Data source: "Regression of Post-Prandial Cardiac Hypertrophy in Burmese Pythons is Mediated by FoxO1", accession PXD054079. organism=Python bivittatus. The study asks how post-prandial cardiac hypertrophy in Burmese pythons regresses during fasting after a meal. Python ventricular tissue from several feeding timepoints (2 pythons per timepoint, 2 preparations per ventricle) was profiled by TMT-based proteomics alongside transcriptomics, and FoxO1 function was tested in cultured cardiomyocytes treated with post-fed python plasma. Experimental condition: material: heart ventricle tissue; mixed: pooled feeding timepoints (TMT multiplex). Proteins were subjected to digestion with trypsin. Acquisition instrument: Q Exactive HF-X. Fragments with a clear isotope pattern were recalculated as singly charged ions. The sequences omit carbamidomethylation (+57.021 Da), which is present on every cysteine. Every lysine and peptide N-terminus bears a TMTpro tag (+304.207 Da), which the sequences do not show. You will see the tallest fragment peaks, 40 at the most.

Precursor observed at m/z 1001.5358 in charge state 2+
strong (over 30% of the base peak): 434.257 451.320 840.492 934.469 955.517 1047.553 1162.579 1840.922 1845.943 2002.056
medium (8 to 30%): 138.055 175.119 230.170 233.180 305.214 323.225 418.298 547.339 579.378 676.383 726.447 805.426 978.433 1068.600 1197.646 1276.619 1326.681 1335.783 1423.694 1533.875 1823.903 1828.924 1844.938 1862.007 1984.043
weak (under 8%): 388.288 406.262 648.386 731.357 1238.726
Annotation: 305.214: cleaved tag | 406.262: a1 | 434.257: b1 | 451.320: y1 | 547.339: b2 | 579.378: y2 | 648.386: a3 | 676.383: b3 | 726.447: y3 | 805.426: b4 | 840.492: y4 | 934.469: b5 | 955.517: y5 | 1047.553: b6 | 1068.600: y6 | 1162.579: b7 | 1197.646: y7 | 1276.619: b8 | 1326.681: y8 | 1423.694: b9 | 2002.056: precursor
Suggested sequence: ELEEELN[Deamidated]NFQK
Probability correct: 99%
Mods: deamidation on N7 | Elemental formula: C76[13C]14H142N16[15N]4O30 | Error: +0.9 ppm | Cleavages seen: 10 of 10 | Order taken from the database: none